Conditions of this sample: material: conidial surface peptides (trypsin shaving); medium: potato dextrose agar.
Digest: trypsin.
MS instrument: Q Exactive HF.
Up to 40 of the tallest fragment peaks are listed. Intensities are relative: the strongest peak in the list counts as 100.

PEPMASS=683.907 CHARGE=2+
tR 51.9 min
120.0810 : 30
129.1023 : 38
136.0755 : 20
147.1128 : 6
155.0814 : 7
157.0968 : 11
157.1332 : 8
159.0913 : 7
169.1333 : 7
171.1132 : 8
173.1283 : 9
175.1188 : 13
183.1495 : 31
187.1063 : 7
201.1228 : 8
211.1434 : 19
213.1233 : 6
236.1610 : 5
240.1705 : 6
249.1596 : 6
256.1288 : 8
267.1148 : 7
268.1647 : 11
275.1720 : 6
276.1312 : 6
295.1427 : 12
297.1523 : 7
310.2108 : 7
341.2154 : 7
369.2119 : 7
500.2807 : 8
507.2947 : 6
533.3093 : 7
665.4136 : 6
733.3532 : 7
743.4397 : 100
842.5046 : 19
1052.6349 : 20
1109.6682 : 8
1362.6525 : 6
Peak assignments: y7 (743.4397); a2 (129.1023); internal PI-CO (183.1495); y10 (1052.6349); y8 (842.5046); internal PI (211.1434); y1 (175.1188); b2 (157.0968); internal GPI (268.1647); internal VT-CO (173.1283); internal VT (201.1228); internal VA (171.1132); internal TGP (256.1288); y11 (1109.6682); internal TGPI (369.2119); internal PIV (310.2108); internal SV (187.1063); internal GP (155.0814); y5 (533.3093); b4-H2O (297.1523); b6-H2O (507.2947)
Top candidate: GVTGPIVPLTSVAR
Confidence: confident, 99%
Alternative assignments: nothing close
Modified residues: none
Molecular formula: C61H107N17O18
Bonds covered: 7 of 13
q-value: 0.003
Neutral mass: 1365.799 Da
Specificity: one end was not made by the enzyme